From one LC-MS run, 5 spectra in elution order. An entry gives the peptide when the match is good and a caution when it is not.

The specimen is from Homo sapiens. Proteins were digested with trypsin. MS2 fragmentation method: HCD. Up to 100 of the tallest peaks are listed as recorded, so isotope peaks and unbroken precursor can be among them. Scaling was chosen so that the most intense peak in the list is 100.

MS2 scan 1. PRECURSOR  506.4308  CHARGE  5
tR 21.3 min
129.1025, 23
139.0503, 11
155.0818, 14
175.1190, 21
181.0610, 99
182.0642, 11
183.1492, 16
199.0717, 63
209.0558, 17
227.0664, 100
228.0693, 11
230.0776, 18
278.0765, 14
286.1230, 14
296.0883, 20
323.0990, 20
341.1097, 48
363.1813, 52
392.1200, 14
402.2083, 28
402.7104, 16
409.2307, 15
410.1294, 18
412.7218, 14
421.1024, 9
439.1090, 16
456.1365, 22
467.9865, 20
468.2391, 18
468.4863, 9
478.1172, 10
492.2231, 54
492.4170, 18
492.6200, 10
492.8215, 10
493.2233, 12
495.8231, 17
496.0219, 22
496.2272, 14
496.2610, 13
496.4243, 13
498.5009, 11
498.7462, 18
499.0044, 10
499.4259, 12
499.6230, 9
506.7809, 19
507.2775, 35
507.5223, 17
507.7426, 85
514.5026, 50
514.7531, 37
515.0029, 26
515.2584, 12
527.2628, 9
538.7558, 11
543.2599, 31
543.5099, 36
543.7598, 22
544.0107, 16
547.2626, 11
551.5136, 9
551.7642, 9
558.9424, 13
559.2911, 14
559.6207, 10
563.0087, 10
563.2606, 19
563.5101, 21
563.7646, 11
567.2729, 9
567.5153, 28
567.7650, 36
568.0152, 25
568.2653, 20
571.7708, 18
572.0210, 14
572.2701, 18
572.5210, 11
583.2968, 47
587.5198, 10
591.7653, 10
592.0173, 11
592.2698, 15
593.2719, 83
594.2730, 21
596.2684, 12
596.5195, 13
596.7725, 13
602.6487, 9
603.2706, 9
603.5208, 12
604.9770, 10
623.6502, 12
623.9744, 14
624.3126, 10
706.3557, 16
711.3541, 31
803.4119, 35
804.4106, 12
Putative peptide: EDNDGEGHARPQSGM(ox)KPLTEGMR
Confidence in the match: 0.99
Protein: Diphthine methyltransferase (DPH7, Q9BTV6) | Taxon: Homo sapiens | Observed mass: 2527.118 Da
Annotated peaks:
175.12: y1+
227.07: b2-H2O+
228.07: b2-H2O+ 13C
341.11: b3-H2O+
363.18: y3+
402.21: y7++
402.71: y7++ 13C
456.14: b4-H2O+
492.22: y4+
593.27: y5+
594.27: y5+ 13C
623.65: y17+++
706.36: y6+
803.41: y7+
804.41: y7+ 13C

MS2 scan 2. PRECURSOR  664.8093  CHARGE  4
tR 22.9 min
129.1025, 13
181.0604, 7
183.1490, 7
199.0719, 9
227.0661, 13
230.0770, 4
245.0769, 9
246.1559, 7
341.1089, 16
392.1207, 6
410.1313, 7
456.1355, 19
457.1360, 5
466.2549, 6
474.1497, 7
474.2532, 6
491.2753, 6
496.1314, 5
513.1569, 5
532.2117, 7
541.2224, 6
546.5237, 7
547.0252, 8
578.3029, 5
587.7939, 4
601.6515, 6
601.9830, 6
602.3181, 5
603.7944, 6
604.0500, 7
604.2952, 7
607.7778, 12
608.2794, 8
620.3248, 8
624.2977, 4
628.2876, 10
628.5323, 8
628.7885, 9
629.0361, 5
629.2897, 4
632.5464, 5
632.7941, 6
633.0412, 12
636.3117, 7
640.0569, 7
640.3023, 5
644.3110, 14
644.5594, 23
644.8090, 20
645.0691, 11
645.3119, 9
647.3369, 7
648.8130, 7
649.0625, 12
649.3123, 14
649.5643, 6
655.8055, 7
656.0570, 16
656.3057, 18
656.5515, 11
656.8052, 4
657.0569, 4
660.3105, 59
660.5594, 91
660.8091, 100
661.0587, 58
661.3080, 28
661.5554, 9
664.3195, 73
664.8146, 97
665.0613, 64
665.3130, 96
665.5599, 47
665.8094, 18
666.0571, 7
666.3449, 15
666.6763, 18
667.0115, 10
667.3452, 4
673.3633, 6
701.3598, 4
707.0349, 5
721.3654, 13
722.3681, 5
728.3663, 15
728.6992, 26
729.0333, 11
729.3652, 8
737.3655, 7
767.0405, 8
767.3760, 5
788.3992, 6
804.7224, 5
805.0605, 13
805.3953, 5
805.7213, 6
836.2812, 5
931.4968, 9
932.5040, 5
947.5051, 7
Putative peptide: EDNDGEGHARPQSGM(ox)KPLTEGMRK
Confidence in the match: 0.70
Other possibilities: EDNDGEGHARPQSGMKPLTEGM(ox)RK (0.25)
Protein: Diphthine methyltransferase (DPH7, Q9BTV6) | Taxon: Homo sapiens | Observed mass: 2655.208 Da
Annotated peaks under the best match:
129.10: y1-H2O+
227.07: b2-H2O+
245.08: b2+
341.11: b3-H2O+
456.14: b4-H2O+
457.14: b4-H2O+ 13C
466.25: y8++
474.15: b4+
474.25: y4-NH3+
491.28: y4+
513.16: b5-H2O+
532.21: b10-H2O++
541.22: b10++
601.65: y16+++
601.98: y16+++ 13C
602.32: y16+++ 13C2
603.79: y22++++
604.05: y22++++ 13C
604.30: y22++++ 13C2
620.32: y5+
632.55: y23++++
632.79: y23++++ 13C
633.04: y23++++ 13C2
647.34: y17+++
648.81: p-CH4SO++++
649.06: p-CH4SO++++ 13C
649.31: p-CH4SO++++ 13C2
649.56: p-CH4SO++++ 13C3
660.31: p-H2O++++
660.56: p-NH3++++
660.81: p-NH3++++ 13C
661.06: p-NH3++++ 13C2
661.31: p-NH3++++ 13C3
664.81: p++++
665.06: p++++ 13C
665.31: p++++ 13C2
665.56: p++++ 13C3
721.37: y6+
722.37: y6+ 13C
728.37: y20+++
728.70: y20+++ 13C
729.03: y20+++ 13C2
729.37: y20+++ 13C3
788.40: y14++
804.72: y22+++
805.06: y22+++ 13C
805.40: y22+++ 13C2
836.28: b8-H2O+
931.50: y8+
932.50: y8+ 13C

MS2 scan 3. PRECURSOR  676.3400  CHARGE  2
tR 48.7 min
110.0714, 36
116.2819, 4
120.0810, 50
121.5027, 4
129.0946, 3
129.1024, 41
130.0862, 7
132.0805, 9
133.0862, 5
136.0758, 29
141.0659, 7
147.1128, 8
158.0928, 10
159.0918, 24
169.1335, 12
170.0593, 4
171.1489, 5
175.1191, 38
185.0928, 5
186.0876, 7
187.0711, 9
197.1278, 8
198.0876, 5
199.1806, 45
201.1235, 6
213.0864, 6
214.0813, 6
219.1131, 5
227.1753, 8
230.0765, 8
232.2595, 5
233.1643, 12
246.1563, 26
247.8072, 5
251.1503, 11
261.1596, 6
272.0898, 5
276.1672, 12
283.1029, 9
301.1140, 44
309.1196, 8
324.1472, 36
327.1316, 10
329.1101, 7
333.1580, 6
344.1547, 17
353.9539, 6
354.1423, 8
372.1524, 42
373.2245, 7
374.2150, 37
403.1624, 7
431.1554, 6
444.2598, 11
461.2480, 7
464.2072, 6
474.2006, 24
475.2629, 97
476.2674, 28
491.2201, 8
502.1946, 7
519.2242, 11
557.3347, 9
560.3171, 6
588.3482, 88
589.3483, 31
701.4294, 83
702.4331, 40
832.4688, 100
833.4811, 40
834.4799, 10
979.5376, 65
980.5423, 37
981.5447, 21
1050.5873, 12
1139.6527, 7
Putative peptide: ADNAFMLLTQAR selected as M+1
Confidence in the match: 0.90
Observed mass: 1350.665 Da (M+1 peak)
Annotated peaks:
120.08: Imm-F
158.09: y1-NH3+
175.12: y1+
186.09: internal-NA
187.07: b2+
199.18: internal-LL-CO
219.11: internal-AF
227.18: internal-LL
230.08: internal-DN
246.16: y2+
283.10: b3-H2O+
301.11: b3+
333.16: internal-NAF
344.15: a4+
354.14: b4-H2O+
372.15: b4+
374.22: y3+
475.26: y4+
476.27: y4+ 13C
502.19: b5-NH3+
519.22: b5+
588.35: y5+
589.35: y5+ 13C
701.43: y6+
702.43: y6+ 13C
832.47: y7+
979.54: y8+
980.54: y8+ 13C
981.54: y8+ 13C2
1050.59: y9+

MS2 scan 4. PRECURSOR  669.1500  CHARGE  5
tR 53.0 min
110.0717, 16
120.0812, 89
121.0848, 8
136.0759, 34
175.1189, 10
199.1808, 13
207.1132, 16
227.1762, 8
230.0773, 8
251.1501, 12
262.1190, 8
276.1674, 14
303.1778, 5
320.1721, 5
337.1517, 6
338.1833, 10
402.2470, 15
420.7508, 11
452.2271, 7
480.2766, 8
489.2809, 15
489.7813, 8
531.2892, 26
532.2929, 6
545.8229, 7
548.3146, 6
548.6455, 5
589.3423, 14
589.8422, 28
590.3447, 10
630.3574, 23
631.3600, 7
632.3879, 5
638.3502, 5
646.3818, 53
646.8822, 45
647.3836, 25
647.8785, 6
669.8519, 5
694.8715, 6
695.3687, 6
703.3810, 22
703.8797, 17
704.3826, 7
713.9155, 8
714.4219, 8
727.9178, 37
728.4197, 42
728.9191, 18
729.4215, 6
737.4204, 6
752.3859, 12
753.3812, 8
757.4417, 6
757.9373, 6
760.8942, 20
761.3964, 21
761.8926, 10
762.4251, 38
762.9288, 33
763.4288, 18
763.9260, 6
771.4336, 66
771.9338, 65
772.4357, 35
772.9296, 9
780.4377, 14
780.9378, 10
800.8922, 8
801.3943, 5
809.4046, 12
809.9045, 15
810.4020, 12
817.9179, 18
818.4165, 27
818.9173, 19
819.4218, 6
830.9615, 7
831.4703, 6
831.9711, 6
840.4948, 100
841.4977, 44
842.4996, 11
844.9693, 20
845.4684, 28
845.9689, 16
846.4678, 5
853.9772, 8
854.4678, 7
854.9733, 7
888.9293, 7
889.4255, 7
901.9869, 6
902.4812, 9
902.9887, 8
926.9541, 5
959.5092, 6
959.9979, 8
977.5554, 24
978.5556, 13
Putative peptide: EPQVRLGRLFLYSFNDNNSIHPLVEVQR selected as M+1
Confidence in the match: 0.60
Other possibilities: EPQVRLGRLFLYSFN(deam)DNNSIHPLVEVQR (0.20); EPQ(deam)VRLGRLFLYSFNDNNSIHPLVEVQR (0.05)
Protein: Diphthine methyltransferase (DPH7, Q9BTV6) | Taxon: Homo sapiens | Observed mass: 3340.714 Da (M+1 peak)
Annotated peaks under the best match:
110.07: Imm-H
120.08: Imm-F
121.08: Imm-F 13C
136.08: Imm-Y
175.12: y1+
230.08: internal-ND
251.15: internal-IH
262.12: internal-FN
303.18: y2+
320.17: internal-SIH-H2O
337.15: b3-H2O+
338.18: internal-SIH
402.25: y3+
420.75: y7++
452.23: internal-NSIH
480.28: y8-H2O++
489.28: y8++
489.78: y8++ 13C
531.29: y4+
532.29: y4+ 13C
545.82: y9++
589.34: y10++
589.84: b10-H2O++
590.34: b10-H2O++ 13C
630.36: y5+
631.36: y5+ 13C
646.38: b11-H2O++
646.88: b11-H2O++ 13C
647.38: b11-H2O++ 13C2
694.87: y12-NH3++
695.37: y12-NH3++ 13C
703.38: y12++
703.88: y12++ 13C
704.38: y12++ 13C2
727.92: b12-H2O++
728.42: b12-H2O++ 13C
728.92: b12-H2O++ 13C2
729.42: b12-H2O++ 13C3
752.39: y13-NH3++
760.89: y13++
761.40: y13++ 13C
761.89: y13++ 13C2
762.43: b7-H2O+
763.43: b7-H2O+ 13C
771.43: b13-H2O++
771.93: b13-H2O++ 13C
772.44: b13-H2O++ 13C2
780.44: b7+
809.40: y14-NH3++
809.90: y14-NH3++ 13C
810.40: y14-NH3++ 13C2
817.92: y14++
818.42: y14++ 13C
818.92: y14++ 13C2
819.42: y14++ 13C3
840.49: y7+
841.50: y7+ 13C
842.50: y7+ 13C2
844.97: b14-H2O++
845.47: b14-NH3++
845.97: b14-NH3++ 13C
846.47: b14-NH3++ 13C2
853.98: b14++
901.99: b15-H2O++
902.48: b15-NH3++
902.99: b15-NH3++ 13C
959.51: b16-H2O++
960.00: b16-NH3++
977.56: y8+
978.56: y8+ 13C

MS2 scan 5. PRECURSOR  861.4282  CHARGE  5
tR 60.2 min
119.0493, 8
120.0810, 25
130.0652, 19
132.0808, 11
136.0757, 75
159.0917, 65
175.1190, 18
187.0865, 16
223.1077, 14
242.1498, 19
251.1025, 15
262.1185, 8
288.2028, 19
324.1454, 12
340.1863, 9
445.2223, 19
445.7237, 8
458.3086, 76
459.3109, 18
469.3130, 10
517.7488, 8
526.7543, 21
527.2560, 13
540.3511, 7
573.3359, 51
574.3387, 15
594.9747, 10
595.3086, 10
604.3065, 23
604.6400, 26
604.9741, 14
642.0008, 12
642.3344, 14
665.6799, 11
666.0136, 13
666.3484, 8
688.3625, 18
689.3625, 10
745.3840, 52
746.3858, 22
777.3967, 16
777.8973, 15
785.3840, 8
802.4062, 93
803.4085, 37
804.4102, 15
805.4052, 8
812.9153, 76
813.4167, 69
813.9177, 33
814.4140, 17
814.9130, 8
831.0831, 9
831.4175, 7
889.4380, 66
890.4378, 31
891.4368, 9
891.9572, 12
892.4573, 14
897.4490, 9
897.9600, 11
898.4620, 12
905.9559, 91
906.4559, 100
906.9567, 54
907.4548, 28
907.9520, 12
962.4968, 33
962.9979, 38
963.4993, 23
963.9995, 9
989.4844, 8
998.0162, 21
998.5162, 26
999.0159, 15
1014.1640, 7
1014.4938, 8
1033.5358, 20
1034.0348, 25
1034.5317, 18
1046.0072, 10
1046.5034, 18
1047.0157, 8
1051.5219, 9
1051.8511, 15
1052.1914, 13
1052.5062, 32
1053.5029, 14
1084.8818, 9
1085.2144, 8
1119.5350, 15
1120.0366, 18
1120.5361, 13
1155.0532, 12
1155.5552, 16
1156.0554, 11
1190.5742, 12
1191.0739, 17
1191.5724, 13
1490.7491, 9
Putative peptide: LQKVASWQAHQFEAWIAAFNYWHPEIVYSGGDDGLLR
Confidence in the match: 0.99
Protein: Diphthine methyltransferase (DPH7, Q9BTV6) | Taxon: Homo sapiens | Observed mass: 4302.105 Da
Annotated peaks:
120.08: Imm-F
136.08: Imm-Y
159.09: Imm-W
175.12: y1+
223.11: internal-YS-CO
242.15: b2+
251.10: internal-YS
262.12: internal-FN
288.20: y2+
324.15: internal-WH
340.19: internal-PEI
445.22: y9++
445.72: y9++ 13C
458.31: y4+
459.31: y4+ 13C
469.31: b4+
517.75: y10-H2O++
526.75: y10++
527.26: y10++ 13C
540.35: b5+
573.34: y5+
574.34: y5+ 13C
604.31: b15+++
604.64: b15+++ 13C
604.97: b15+++ 13C2
642.00: b16+++
642.33: b16+++ 13C
665.68: b17+++
666.01: b17+++ 13C
666.35: b17+++ 13C2
688.36: y6+
689.36: y6+ 13C
745.38: y7+
746.39: y7+ 13C
777.40: b13++
777.90: b13++ 13C
785.38: y8-NH3+
802.41: y8+
803.41: y8+ 13C
804.41: y8+ 13C2
812.92: b14++
813.42: b14++ 13C
813.92: b14++ 13C2
814.41: b14++ 13C3
889.44: y9+
890.44: y9+ 13C
891.44: y9+ 13C2
897.45: b15-NH3++
905.96: b15++
906.46: b15++ 13C
906.96: b15++ 13C2
907.45: b15++ 13C3
962.50: b16++
963.00: b16++ 13C
963.50: b16++ 13C2
964.00: b16++ 13C3
998.02: b17++
998.52: b17++ 13C
999.02: b17++ 13C2
1033.54: b18++
1034.03: b18++ 13C
1034.53: b18++ 13C2
1046.01: y18++
1046.50: y18++ 13C
1051.52: b26+++
1051.85: b26+++ 13C
1052.19: b26+++ 13C2
1052.51: y10+
1053.50: y10+ 13C
1119.54: y19++
1120.04: y19++ 13C
1120.54: y19++ 13C2
1155.05: y20++
1155.56: y20++ 13C
1156.06: y20++ 13C2
1190.57: y21++
1191.07: y21++ 13C
1191.57: y21++ 13C2
1490.75: y14+